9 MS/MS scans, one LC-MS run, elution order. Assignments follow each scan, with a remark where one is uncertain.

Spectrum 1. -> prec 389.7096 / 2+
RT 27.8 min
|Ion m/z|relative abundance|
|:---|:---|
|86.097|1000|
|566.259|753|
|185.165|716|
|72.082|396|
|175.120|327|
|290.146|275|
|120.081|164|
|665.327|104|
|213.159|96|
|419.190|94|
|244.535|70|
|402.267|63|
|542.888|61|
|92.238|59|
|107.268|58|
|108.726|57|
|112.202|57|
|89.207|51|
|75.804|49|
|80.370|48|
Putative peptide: unassigned

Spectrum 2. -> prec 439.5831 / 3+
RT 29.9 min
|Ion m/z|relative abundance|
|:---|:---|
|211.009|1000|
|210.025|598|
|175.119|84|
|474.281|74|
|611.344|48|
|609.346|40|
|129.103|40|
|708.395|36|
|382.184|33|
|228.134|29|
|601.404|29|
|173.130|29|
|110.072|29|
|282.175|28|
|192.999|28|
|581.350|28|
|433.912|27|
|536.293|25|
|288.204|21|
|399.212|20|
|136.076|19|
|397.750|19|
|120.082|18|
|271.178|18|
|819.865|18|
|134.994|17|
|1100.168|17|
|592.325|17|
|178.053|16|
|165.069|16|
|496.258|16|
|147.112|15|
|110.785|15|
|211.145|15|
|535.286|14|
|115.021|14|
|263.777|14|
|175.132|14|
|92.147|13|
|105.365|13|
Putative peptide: QNRPIPHWIR 99%
Ions assigned:
175.119 → y1
288.204 → y2
474.281 → y3
611.344 → y4
708.395 → y5
399.212 → b3
496.258 → b4
609.346 → b5
271.178 → y2-NH3
382.184 → b3-NH3
592.325 → b5-NH3
581.350 → a5
433.912 → precursor-NH3^3
110.072 → imm. H

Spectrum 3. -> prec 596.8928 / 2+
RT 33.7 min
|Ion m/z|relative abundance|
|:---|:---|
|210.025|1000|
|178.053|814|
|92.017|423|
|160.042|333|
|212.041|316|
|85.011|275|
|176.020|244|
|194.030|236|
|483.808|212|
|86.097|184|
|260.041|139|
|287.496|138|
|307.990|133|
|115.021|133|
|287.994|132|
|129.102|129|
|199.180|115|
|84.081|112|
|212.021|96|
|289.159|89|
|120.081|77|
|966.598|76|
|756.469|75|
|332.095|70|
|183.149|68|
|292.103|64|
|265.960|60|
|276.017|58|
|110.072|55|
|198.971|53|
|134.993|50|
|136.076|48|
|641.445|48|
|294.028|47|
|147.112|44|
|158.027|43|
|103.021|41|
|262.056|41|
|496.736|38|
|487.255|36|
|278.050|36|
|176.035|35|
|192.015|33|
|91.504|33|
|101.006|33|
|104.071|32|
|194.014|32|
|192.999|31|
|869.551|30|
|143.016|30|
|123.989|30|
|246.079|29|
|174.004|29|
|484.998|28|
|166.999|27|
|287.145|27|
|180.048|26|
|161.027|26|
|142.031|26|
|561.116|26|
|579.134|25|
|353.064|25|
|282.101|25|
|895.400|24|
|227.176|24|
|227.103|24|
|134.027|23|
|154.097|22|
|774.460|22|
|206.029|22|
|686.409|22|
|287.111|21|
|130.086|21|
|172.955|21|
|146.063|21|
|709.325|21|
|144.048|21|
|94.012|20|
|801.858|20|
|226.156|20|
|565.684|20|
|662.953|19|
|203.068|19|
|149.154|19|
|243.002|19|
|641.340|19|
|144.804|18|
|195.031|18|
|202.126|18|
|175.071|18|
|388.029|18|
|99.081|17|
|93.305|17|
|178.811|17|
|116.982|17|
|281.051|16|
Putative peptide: LLPLDLRPKK 90%
Ions assigned:
147.112 → y1
641.445 → y5
756.469 → y6
869.551 → y7
966.598 → y8
483.808 → y8^2
227.176 → b2
129.102 → y1-H2O
130.086 → y1-NH3
199.180 → a2
84.081 → imm. K-NH3
86.097 → imm. L/I

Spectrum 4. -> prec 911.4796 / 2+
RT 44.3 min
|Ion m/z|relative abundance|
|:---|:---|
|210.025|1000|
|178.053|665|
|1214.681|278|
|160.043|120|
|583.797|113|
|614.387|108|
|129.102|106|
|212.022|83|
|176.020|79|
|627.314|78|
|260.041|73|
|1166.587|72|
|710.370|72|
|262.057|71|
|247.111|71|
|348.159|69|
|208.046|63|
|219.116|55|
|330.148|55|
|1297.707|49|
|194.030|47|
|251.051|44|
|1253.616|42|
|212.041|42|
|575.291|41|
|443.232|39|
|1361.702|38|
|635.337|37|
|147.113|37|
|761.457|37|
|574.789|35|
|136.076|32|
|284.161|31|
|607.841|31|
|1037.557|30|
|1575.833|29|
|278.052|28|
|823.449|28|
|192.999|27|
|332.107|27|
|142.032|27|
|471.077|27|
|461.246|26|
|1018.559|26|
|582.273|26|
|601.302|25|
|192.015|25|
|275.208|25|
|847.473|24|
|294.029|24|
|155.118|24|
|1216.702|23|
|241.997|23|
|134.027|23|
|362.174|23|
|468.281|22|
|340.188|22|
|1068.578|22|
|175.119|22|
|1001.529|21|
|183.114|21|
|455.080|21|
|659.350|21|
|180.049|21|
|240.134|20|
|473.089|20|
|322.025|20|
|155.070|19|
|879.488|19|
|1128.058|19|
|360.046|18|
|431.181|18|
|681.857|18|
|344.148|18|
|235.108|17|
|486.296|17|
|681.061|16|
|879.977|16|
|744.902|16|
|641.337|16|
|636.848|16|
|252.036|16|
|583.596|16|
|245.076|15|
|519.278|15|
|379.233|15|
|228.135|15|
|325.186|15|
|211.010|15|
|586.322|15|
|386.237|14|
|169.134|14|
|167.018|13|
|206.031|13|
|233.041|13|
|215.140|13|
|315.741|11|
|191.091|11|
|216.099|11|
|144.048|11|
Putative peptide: M[Oxidation]VTLM[Oxidation]PVQEFPIEKK 99%
Ions assigned:
147.113 → y1
275.208 → y2
614.387 → y5
761.457 → y6
1018.559 → y8
1214.681 → y10
607.841 → y10^2
1361.702 → y11
1575.833 → y13
247.111 → b2
348.159 → b3
461.246 → b4
129.102 → y1-H2O
386.237 → y3-H2O
1001.529 → y8-NH3
183.114 → b2-CH4SO
284.161 → b3-CH4SO
330.148 → b3-H2O
443.232 → b4-H2O
641.337 → b6-CH4SO
219.116 → a2

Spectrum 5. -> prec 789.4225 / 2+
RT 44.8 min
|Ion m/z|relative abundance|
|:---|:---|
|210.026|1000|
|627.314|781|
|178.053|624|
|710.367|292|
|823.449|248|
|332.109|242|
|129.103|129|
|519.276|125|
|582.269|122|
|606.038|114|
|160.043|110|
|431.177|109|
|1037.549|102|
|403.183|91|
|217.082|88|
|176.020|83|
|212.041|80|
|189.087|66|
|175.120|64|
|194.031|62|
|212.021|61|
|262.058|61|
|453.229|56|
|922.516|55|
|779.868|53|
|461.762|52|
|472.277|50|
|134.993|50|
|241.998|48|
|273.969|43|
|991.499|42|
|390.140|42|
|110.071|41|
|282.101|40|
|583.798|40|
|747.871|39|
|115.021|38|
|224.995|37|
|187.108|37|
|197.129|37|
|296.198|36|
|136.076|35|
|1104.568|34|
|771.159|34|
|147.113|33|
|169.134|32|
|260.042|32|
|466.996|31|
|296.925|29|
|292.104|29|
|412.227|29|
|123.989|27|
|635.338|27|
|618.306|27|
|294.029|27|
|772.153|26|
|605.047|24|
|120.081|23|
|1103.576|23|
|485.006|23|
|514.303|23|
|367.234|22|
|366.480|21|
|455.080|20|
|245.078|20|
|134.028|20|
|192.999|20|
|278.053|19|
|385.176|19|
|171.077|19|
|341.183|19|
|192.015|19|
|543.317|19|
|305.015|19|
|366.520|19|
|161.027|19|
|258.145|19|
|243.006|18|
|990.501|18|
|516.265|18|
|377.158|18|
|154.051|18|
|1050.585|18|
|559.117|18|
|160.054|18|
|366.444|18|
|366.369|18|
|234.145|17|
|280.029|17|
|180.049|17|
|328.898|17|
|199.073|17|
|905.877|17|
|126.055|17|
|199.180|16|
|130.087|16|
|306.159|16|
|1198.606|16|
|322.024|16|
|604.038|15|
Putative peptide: no peptide assigned

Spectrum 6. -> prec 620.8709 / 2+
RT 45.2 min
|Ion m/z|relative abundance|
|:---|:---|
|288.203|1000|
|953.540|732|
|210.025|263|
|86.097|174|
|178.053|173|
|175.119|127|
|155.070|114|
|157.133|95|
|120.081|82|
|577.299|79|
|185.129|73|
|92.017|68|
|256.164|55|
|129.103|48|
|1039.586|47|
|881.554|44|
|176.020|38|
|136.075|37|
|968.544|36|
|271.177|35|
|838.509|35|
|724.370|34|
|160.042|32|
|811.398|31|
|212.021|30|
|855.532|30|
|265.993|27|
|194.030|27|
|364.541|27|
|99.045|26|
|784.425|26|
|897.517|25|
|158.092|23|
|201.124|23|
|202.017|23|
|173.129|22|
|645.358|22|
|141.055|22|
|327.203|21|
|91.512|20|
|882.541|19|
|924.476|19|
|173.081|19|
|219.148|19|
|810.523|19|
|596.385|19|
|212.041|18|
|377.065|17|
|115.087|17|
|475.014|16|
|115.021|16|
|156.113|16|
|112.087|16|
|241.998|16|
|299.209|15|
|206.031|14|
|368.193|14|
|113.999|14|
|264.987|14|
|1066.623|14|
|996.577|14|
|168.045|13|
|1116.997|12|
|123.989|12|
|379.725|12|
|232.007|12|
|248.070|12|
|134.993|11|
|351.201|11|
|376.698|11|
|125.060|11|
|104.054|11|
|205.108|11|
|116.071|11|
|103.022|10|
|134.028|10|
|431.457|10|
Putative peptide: ALAALRLEDLR 99%
Ions assigned:
175.119 → y1
288.203 → y2
645.358 → y5
185.129 → b2
256.164 → b3
327.203 → b4
596.385 → b6
838.509 → b8
953.540 → b9
1066.623 → b10
158.092 → y1-NH3
271.177 → y2-NH3
784.425 → y6-NH3
897.517 → y7-NH3
968.544 → y8-NH3
1039.586 → y9-NH3
157.133 → a2
299.209 → a4
810.523 → a8
86.097 → imm. L/I
112.087 → imm. R-NH3

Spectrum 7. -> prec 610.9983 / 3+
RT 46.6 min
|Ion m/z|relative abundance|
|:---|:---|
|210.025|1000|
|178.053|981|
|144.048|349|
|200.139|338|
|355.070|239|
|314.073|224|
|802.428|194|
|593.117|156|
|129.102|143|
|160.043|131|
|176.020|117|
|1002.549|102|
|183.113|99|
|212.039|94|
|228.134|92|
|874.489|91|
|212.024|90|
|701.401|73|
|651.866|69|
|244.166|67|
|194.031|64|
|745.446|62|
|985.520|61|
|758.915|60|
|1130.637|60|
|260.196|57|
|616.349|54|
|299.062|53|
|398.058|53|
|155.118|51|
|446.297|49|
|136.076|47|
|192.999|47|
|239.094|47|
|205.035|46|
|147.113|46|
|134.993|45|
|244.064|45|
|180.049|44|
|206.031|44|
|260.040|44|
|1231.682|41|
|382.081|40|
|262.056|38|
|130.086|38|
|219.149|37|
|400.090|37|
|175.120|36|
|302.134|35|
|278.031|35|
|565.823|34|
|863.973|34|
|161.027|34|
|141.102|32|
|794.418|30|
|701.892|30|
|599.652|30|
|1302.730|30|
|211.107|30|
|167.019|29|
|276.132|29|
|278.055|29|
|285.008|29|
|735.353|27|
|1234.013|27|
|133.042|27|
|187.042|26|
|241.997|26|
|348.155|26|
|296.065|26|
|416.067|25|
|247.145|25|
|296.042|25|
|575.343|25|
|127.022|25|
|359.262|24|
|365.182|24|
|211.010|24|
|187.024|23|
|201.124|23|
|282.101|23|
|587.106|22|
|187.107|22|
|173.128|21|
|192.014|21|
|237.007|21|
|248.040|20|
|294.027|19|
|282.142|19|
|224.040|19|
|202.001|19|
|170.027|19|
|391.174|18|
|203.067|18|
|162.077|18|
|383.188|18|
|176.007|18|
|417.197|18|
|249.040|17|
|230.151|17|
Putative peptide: NLSDSAILPQC[Carbamidomethyl]LKLMK 75%
Ions assigned:
147.113 → y1
1130.637 → y9
565.823 → y9^2
701.401 → y12^2
758.915 → y13^2
802.428 → y14^2
228.134 → b2
129.102 → y1-H2O
130.086 → y1-NH3
211.107 → b2-NH3
200.139 → a2
133.042 → imm. C(cam)

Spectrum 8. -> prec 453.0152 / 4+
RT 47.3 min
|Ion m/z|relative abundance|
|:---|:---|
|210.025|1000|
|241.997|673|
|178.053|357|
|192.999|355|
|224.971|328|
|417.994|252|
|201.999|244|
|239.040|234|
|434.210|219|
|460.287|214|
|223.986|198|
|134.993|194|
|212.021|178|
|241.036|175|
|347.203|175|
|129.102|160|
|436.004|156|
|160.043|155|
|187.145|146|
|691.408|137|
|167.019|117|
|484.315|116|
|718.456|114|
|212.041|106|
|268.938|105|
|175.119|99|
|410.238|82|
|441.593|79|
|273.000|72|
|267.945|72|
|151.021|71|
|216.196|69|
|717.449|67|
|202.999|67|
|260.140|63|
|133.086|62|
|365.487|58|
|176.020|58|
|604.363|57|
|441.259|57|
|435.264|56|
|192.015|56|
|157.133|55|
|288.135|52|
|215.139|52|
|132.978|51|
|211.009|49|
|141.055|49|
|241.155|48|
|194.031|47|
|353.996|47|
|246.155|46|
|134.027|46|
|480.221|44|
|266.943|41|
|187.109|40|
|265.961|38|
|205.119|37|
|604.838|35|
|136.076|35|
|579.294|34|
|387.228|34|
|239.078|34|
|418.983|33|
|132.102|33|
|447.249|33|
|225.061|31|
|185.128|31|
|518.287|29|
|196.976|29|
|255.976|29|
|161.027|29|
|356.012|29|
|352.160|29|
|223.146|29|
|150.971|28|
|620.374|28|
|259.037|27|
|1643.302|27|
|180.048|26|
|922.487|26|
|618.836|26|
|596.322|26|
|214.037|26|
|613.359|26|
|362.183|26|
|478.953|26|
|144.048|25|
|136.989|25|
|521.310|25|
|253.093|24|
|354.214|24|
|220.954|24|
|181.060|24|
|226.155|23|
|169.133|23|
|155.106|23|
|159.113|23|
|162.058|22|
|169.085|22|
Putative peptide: PKQIHEIKDFLLTAR 90%
Ions assigned:
175.119 → y1
246.155 → y2
347.203 → y3
460.287 → y4
226.155 → b2
354.214 → b3
604.363 → b5
618.836 → b10^2

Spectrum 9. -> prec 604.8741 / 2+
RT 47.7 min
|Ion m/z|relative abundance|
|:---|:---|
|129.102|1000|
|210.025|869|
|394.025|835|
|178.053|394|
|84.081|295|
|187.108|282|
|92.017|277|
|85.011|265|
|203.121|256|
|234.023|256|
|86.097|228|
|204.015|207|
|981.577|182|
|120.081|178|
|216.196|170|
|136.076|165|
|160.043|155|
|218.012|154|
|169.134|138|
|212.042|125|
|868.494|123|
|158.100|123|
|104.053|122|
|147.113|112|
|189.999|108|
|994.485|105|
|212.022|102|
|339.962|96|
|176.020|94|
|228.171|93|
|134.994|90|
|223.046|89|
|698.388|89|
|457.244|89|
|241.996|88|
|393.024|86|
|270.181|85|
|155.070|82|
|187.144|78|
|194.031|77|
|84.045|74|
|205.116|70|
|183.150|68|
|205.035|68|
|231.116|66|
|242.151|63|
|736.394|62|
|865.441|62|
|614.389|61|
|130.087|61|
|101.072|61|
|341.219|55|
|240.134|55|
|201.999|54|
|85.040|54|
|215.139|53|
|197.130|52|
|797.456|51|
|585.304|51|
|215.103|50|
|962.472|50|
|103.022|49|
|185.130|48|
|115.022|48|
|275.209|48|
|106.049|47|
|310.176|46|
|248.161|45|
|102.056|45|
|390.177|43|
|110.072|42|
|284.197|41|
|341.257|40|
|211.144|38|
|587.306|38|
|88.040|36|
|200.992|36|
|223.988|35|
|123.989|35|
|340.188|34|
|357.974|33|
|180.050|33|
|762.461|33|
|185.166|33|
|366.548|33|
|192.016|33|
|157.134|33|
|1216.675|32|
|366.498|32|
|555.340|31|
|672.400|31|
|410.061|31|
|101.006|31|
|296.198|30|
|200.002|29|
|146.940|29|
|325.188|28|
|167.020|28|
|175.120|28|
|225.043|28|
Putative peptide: VKLAVLQFYK 90%
Ions assigned:
147.113 → y1
310.176 → y2
457.244 → y3
585.304 → y4
698.388 → y5
797.456 → y6
868.494 → y7
981.577 → y8
555.340 → y9^2
228.171 → b2
341.257 → b3
129.102 → y1-H2O
130.087 → y1-NH3
211.144 → b2-NH3
84.045 → imm. Q-NH3
84.081 → imm. K-NH3
86.097 → imm. L/I
101.072 → imm. Q
120.081 → imm. F
136.076 → imm. Y

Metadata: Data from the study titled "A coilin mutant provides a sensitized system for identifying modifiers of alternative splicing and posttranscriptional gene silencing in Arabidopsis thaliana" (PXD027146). In terms of species, the sample is from Arabidopsis thaliana. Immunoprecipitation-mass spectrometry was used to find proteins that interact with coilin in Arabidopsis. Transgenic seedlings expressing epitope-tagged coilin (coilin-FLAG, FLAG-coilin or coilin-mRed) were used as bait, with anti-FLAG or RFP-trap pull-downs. Experimental condition: strain: Col-0; material: seedlings; time: 2 weeks old. Proteolysis was carried out with trypsin. The instrument was Q Exactive, and the fragmentation method was HCD.